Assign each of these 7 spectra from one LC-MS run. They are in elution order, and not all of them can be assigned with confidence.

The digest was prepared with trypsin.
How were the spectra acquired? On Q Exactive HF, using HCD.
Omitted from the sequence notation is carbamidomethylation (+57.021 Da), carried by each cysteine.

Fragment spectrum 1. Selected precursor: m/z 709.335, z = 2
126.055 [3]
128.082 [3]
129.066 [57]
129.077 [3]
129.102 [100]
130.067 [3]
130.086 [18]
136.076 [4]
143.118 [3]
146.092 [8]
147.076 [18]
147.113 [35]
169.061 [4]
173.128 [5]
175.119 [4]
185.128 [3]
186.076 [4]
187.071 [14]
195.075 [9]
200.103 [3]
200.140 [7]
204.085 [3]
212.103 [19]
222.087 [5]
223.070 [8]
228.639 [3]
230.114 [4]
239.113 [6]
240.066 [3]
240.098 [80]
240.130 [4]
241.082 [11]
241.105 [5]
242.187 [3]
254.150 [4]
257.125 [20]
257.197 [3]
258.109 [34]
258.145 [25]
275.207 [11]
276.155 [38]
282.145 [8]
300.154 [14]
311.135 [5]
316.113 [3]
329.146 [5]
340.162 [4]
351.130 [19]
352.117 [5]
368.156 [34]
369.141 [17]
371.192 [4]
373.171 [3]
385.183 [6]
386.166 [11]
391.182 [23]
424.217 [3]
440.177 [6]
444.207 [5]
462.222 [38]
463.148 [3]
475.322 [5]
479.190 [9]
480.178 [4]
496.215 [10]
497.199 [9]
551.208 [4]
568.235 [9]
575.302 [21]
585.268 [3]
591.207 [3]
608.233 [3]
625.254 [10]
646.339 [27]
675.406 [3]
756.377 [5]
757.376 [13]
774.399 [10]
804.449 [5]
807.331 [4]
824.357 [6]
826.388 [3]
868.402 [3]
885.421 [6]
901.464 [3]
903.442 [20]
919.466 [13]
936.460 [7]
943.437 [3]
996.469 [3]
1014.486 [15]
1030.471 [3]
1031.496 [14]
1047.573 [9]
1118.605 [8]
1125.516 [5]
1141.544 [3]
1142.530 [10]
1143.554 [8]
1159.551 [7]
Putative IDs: {"EQQQEQALADEK picked at isotope +1": 0.99}
Measured neutral mass: 1416.655 Da (M+1 peak)
Annotation: y1-H2O at 129.102, y1-NH3 at 130.086, y1 at 147.113, AL internal at 185.128, AD internal at 187.071, QA internal at 200.103, a2 at 230.114, b2-H2O at 240.098, b2-NH3 at 241.082, QQ internal at 257.125, b2 at 258.109, y2-H2O at 258.145, y2 at 276.155, LAD internal at 300.154, EQA-H2O internal at 311.135, ADE internal at 316.113, EQA internal at 329.146, b3-H2O at 368.156, b3-NH3 at 369.141, ALAD internal at 371.192, y3-H2O at 373.171, QQQ internal at 385.183, b3 at 386.166, y3 at 391.182, y4-H2O at 444.207, y4 at 462.222, b4-H2O at 496.215, b4-NH3 at 497.199, y5 at 575.302, b5-H2O at 625.254, y6 at 646.339, y7-NH3 at 757.376, y7 at 774.399, b7-H2O at 824.357, y8-H2O at 885.421, y8 at 903.442, y9 at 1031.496, y10-H2O at 1141.544, y10-NH3 at 1142.530, y10 at 1159.551

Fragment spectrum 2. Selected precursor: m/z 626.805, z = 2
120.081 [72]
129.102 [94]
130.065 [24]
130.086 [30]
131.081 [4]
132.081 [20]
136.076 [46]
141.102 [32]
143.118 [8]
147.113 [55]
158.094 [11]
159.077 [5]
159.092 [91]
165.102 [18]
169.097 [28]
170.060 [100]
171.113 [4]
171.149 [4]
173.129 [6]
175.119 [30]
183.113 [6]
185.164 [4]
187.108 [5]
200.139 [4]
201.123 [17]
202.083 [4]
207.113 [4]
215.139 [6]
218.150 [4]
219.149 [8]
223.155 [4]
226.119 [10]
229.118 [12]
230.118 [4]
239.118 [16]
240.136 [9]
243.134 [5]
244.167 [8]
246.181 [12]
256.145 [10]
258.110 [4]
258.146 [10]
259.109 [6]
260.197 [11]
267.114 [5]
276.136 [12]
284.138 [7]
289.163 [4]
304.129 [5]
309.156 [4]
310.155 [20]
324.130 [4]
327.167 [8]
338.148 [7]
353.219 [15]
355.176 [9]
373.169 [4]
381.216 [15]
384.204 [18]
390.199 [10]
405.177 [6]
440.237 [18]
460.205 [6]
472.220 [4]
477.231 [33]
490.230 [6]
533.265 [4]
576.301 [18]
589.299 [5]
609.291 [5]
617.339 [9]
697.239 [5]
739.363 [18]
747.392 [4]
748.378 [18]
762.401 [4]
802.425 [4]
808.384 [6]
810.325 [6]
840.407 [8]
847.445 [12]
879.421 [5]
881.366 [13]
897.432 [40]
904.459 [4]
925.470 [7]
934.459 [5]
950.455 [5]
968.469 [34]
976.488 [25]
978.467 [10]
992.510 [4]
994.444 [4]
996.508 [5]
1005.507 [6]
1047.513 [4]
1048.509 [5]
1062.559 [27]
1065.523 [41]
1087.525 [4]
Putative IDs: {"WPAGTYVSNEK picked at isotope +1": 0.99}
Measured neutral mass: 1251.595 Da (M+1 peak)
Annotation: y1-H2O at 129.102, y1-NH3 at 130.086, immonium Y at 136.076, y1 at 147.113, immonium W at 159.092, PAG internal at 226.119, a2 at 256.145, y2-H2O at 258.146, b2 at 284.138, PAGT internal at 327.167, b3 at 355.176, y3-NH3 at 373.169, y3 at 390.199, y4-NH3 at 460.205, y4 at 477.231, PAGTY internal at 490.230, y10++ at 533.265, y5 at 576.301, PAGTYV internal at 589.299, y6 at 739.363, y7 at 840.407, y8-H2O at 879.421, y8 at 897.432, y9-H2O at 950.455, y9 at 968.469, y10-H2O at 1047.513, y10-H2O iso1 at 1048.509, y10 at 1065.523

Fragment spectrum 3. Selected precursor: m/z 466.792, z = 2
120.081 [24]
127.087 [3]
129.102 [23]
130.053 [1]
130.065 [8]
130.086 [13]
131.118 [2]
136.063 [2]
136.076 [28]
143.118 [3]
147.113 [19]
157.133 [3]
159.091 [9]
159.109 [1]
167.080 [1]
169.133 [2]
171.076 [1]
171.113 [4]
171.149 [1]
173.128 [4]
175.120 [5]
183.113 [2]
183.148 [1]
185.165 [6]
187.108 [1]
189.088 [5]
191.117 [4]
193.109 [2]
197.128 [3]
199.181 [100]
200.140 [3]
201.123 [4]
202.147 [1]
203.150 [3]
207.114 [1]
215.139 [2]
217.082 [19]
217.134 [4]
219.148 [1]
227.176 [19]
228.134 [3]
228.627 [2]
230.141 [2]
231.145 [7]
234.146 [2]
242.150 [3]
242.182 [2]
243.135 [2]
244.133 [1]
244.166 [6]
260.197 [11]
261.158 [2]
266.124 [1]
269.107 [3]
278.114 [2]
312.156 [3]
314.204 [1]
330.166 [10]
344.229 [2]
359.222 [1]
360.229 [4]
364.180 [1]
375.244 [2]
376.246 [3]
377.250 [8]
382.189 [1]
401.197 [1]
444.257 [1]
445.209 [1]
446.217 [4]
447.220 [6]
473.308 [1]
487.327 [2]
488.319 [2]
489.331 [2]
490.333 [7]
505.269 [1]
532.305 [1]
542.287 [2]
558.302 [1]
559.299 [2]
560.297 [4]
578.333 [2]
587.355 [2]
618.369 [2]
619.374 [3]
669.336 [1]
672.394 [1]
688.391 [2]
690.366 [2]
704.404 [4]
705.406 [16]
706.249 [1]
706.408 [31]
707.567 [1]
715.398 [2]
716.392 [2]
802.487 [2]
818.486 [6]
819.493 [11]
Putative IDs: {"ILSELNLK picked at isotope +3": 0.70, "ILSSKGLSK": 0.05}
Measured neutral mass: 931.569 Da (M+3 peak)
Annotation for the leading candidate: y1-H2O at 129.102, y1-NH3 at 130.086, y1 at 147.113, a2 at 199.181, b2 at 227.176, y4++ at 244.166, y2 at 260.197, LSE-H2O internal at 312.156, b3 at 314.204, LSE internal at 330.166, y4 at 487.327

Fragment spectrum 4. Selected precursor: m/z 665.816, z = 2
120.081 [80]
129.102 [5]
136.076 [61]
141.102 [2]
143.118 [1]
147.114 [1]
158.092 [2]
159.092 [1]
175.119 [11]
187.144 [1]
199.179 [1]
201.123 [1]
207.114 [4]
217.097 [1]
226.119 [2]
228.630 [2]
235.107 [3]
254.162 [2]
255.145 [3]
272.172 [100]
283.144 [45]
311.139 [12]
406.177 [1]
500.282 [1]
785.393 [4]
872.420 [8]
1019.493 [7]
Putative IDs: {"FYFSGNNIDPR picked at isotope +1": 0.99}
Measured neutral mass: 1329.617 Da (M+1 peak)
Annotation: immonium F at 120.081, immonium Y at 136.076, y1-NH3 at 158.092, y1 at 175.119, FS-CO internal at 207.114, FS-H2O internal at 217.097, FS internal at 235.107, y2-H2O at 254.162, y2-NH3 at 255.145, y2 at 272.172, a2 at 283.144, b2 at 311.139, y4 at 500.282, y7 at 785.393, y8 at 872.420, y9 at 1019.493

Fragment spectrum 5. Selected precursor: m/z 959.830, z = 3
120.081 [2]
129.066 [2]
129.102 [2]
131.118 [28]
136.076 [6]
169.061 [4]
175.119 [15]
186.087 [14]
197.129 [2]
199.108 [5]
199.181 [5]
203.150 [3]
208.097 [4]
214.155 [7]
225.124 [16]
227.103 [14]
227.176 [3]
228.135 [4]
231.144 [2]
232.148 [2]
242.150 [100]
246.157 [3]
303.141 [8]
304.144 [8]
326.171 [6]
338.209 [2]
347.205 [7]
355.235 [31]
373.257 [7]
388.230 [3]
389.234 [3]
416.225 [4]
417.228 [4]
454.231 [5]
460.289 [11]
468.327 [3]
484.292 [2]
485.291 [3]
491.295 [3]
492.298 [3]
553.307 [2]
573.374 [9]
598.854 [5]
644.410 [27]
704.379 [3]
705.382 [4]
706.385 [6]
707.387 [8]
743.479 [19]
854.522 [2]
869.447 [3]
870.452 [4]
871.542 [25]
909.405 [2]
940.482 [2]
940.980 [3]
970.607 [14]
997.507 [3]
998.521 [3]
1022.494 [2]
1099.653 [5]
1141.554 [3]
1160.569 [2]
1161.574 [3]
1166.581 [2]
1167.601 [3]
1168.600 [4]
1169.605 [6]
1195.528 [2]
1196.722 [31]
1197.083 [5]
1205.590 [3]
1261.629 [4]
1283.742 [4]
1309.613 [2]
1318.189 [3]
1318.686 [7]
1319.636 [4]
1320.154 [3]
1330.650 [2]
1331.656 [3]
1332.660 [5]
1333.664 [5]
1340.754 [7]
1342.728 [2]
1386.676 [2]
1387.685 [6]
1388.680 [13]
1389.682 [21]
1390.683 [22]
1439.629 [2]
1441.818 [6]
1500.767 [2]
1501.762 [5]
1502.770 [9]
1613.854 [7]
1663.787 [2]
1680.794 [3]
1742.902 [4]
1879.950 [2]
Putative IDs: {"LQIIQDNATHEGDTGSPEVQVAILTAR picked at isotope +1": 0.45, "LQIIQDNATHEGDTGSPEVQVALLTAR picked at isotope +1": 0.45}
Measured neutral mass: 2876.468 Da (M+1 peak)
Annotation for the leading candidate: y1 at 175.119, NA internal at 186.087, PE-CO internal at 199.108, II-CO internal at 199.181, a2 at 214.155, b2-NH3 at 225.124, PE internal at 227.103, II internal at 227.176, VQ internal at 228.135, b2 at 242.150, y2 at 246.157, PEV internal at 326.171, b3-NH3 at 338.209, y3 at 347.205, b3 at 355.235, PEVQ internal at 454.231, y4 at 460.289, y5 at 573.374, y11++ at 598.854, y6 at 644.410, y7 at 743.479, y8-NH3 at 854.522, y8 at 871.542, y18++ at 940.482, y18++ iso1 at 940.980, y9 at 970.607, y10 at 1099.653, y24++ at 1261.629, y12 at 1283.742, y25++ at 1318.189, y25++ iso1 at 1318.686, y13 at 1340.754, y14 at 1441.818, y16 at 1613.854, b16 at 1680.794, y17 at 1742.902, y18 at 1879.950

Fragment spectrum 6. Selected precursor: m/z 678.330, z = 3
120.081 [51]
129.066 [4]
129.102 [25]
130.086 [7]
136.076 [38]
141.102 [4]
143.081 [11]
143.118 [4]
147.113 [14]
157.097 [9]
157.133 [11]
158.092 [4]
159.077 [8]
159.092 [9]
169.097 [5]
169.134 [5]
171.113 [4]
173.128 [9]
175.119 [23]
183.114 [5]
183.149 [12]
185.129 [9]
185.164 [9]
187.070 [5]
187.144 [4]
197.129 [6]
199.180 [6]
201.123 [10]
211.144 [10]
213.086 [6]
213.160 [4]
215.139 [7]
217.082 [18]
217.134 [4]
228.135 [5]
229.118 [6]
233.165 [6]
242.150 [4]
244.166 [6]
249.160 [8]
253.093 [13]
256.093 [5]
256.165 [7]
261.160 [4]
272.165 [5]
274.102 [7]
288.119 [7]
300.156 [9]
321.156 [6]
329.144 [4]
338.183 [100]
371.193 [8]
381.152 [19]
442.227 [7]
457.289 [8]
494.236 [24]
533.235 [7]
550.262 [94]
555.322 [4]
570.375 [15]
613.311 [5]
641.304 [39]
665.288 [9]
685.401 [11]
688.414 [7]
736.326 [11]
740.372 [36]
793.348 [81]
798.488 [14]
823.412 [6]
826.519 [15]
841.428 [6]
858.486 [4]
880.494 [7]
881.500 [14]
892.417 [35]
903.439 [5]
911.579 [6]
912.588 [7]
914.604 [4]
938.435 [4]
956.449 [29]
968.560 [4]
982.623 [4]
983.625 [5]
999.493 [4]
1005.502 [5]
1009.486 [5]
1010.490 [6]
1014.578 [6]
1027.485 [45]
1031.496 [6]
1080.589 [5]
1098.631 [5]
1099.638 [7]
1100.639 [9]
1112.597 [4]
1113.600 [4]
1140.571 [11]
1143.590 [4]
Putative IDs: {"DHQLFVTDALVGADPDYR picked at isotope +1": 0.99}
Measured neutral mass: 2031.968 Da (M+1 peak)
Annotation: immonium F at 120.081, GA internal at 129.066, VG-CO internal at 129.102, immonium Y at 136.076, VG internal at 157.097, AL-CO internal at 157.133, y1-NH3 at 158.092, DA-CO internal at 159.077, VT-CO internal at 173.128, y1 at 175.119, VT-H2O internal at 183.114, AL internal at 185.129, LV-CO internal at 185.164, DA internal at 187.070, VT internal at 201.123, DP internal at 213.086, LV internal at 213.160, TD internal at 217.082, VGA internal at 228.135, LF-CO internal at 233.165, QL internal at 242.150, b2 at 253.093, LF internal at 261.160, TDA internal at 288.119, DAL internal at 300.156, b5++ at 321.156, y2 at 338.183, b3 at 381.152, b4 at 494.236, y4-NH3 at 533.235, y4 at 550.262, a5 at 613.311, b5 at 641.304, y5 at 665.288, y6 at 736.326, b6 at 740.372, y7 at 793.348, b7-H2O at 823.412, b7 at 841.428, y8 at 892.417, b8-H2O at 938.435, b8 at 956.449, a9 at 999.493, y9 at 1005.502, b9 at 1027.485, b10 at 1140.571

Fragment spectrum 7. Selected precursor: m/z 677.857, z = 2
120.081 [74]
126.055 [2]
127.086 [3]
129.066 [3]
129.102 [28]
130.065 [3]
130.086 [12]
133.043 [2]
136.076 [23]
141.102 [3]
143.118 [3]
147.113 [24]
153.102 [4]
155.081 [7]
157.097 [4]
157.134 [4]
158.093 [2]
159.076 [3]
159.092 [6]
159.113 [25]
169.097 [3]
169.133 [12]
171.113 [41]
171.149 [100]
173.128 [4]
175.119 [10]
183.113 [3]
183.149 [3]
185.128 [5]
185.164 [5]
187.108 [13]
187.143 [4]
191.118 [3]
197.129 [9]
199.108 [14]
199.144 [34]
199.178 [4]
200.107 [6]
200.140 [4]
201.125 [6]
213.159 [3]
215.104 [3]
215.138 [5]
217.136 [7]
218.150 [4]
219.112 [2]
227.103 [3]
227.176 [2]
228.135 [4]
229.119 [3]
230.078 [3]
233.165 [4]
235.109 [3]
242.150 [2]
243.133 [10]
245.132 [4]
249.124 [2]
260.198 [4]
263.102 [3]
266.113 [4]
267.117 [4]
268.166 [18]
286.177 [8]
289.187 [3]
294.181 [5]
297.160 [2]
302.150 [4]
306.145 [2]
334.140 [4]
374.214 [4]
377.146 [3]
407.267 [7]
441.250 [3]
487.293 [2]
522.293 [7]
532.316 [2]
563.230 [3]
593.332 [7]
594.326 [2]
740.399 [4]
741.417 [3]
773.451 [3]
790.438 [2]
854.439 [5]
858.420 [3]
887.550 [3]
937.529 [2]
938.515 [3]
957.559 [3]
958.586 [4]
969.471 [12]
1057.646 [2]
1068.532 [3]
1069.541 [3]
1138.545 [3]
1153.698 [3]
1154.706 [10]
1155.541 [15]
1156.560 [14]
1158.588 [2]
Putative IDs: {"VVSVDNFADFIK picked at isotope +1": 0.99}
Measured neutral mass: 1353.699 Da (M+1 peak)
Annotation: immonium F at 120.081, y1-H2O at 129.102, y1-NH3 at 130.086, y1 at 147.113, VS-CO internal at 159.113, VS-H2O internal at 169.097, a2 at 171.149, VS internal at 187.108, FA-CO internal at 191.118, b2 at 199.144, VD internal at 215.104, FA internal at 219.112, DN internal at 230.078, DF-CO internal at 235.109, y2 at 260.198, DF internal at 263.102, b3-H2O at 268.166, b3 at 286.177, FAD internal at 334.140, DNF internal at 377.146, y3 at 407.267, y4 at 522.293, y5 at 593.332, y6 at 740.399, y7 at 854.439, y8 at 969.471, y9 at 1068.532, y9 iso1 at 1069.541, y10-NH3 at 1138.545